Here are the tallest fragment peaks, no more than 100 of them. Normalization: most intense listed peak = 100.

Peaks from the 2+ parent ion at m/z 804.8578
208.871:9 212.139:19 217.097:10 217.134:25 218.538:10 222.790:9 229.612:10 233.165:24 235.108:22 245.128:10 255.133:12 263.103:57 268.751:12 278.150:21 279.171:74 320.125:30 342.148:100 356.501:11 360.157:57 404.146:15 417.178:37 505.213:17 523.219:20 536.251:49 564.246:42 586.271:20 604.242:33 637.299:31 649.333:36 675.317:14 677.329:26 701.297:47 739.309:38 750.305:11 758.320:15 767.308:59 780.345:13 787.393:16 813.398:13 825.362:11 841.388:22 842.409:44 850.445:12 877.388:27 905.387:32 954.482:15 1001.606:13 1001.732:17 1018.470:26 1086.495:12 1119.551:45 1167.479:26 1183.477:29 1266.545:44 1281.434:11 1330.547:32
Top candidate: FDYPPM(ox)PFDGFLF
Certainty: fair
Observed mass: 1607.701 Da
Ions assigned: 235.11: a2; 263.10: b2; 279.17: y2; 320.13: internal-FDG; 342.15: internal-PPM(ox); 360.16: internal-PFD; 417.18: internal-PFDG; 505.21: b4-H2O; 523.22: b4; 564.25: internal-PFDGF; 586.27: internal-PPM(ox)PF; 604.24: internal-PM(ox)PFD; 677.33: internal-PFDGFL; 701.30: internal-PPM(ox)PFD; 739.31: a6; 767.31: b6; 842.41: y7; 1086.50: y9; 1119.55: y10-CH4SO; 1183.48: b10; 1266.55: b11-CH4SO; 1330.55: b11

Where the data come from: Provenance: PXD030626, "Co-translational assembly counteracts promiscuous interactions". Sample source (organism): Saccharomyces cerevisiae. The sample: material: affinity pull-down eluate. Proteolysis was carried out with trypsin. MS instrument: Orbitrap Fusion Lumos. Where isotope peaks gave a fragment's charge, it was converted to its singly charged m/z.